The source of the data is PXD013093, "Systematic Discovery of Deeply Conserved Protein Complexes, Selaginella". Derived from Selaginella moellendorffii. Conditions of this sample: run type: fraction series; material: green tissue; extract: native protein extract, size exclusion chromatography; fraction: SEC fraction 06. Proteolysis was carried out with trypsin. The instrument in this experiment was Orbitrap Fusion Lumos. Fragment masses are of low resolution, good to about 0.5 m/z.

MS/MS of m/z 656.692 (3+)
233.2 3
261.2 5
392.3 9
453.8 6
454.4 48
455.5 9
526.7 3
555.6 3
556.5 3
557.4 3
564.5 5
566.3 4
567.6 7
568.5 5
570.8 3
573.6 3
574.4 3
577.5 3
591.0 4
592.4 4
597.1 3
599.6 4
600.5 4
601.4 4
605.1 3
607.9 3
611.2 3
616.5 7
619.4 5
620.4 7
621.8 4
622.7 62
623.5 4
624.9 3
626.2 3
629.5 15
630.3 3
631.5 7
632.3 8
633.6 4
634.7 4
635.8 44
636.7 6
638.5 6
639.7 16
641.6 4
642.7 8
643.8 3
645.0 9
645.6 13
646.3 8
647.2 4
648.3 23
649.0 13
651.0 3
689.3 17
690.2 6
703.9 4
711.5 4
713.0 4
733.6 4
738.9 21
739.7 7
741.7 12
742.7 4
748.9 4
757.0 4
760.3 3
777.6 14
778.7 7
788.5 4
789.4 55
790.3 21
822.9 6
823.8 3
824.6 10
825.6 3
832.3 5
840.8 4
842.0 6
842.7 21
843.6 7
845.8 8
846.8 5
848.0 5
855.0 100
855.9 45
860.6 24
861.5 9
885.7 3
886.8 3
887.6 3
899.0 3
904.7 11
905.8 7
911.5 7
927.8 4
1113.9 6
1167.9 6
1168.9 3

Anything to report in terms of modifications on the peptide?
Yes, this peptide has oxidation on M1.

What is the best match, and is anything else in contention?
M[Oxidation]LMTVDENLKPLPVPVR
Certainty: 0.85

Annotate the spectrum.
233.2: a2, 261.2: b2, 392.3: b3, 592.4: b5, 635.8: b11-H2O²⁺, 645.0: b11²⁺, 689.3: b6-H2O or y12²⁺, 738.9: y13²⁺, 777.6: y7, 778.7: y7+i, 789.4: y14²⁺, 855.0: y15²⁺

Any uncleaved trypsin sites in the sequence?
None.

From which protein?
26S proteasome non-ATPase regulatory subunit 2 homolog (SELMODRAFT_228162, D8RPE1), residues 804 to 820; number of other genes with the same peptide: 1.

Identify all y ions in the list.
y7, y13, y14 and y15.